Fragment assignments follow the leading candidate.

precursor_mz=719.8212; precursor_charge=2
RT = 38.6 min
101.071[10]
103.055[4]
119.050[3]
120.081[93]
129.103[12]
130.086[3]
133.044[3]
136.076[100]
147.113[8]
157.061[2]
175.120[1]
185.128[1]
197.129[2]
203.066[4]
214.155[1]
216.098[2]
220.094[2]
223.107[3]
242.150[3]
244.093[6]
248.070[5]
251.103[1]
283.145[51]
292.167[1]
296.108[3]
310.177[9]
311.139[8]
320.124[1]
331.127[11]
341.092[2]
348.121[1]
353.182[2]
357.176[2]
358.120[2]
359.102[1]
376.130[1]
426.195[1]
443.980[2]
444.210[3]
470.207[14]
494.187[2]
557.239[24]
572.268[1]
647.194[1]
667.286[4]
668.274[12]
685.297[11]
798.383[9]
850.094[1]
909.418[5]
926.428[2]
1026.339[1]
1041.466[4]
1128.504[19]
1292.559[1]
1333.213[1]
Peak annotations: y1 (147.113), y2 (310.177), y3 (470.207), y4 (557.239), y5 (685.297), y6 (798.383), y8 (1041.466), y9 (1128.504), b2 (311.139), y1-H2O (129.103), y1-NH3 (130.086), y2-H2O (292.167), y5-H2O (667.286), y5-NH3 (668.274), y7-NH3 (909.418), a2 (283.145), int(SD) (203.066), int(QI-CO) (214.155), int(QS) (216.098), int(YS-CO) (223.107), int(QI) (242.150), int(DQ) (244.093), int(SC[Carbamidomethyl]) (248.070), int(YS) (251.103), int(SDQ) (331.127), int(DQI) (357.176), int(QSC[Carbamidomethyl]-H2O) (358.120), int(QSC[Carbamidomethyl]) (376.130), int(SDQI) (444.210), int(YSDQ) (494.187), imm. Q (101.071), imm. F (120.081), imm. C(cam) (133.044), imm. Y (136.076)
Top hit: FYSDQIQSC[Carbamidomethyl]YK
P(correct): 99%
Other candidates: none found
Molecular formula: C64H91N15O21S | Precursor error: +3.0 ppm | Explained intensity: 92% | Backbone bonds with an ion: 8 of 10 | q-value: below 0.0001 | Measured neutral mass: 1437.628 Da | Order not shown by the fragments: F1-Y2, D4-Q5

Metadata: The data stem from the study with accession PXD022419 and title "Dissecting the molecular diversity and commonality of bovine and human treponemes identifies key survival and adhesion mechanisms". Conditions of this sample: material: cell pellet. For digestion, trypsin was used. The experiment used Q Exactive as its mass spectrometer.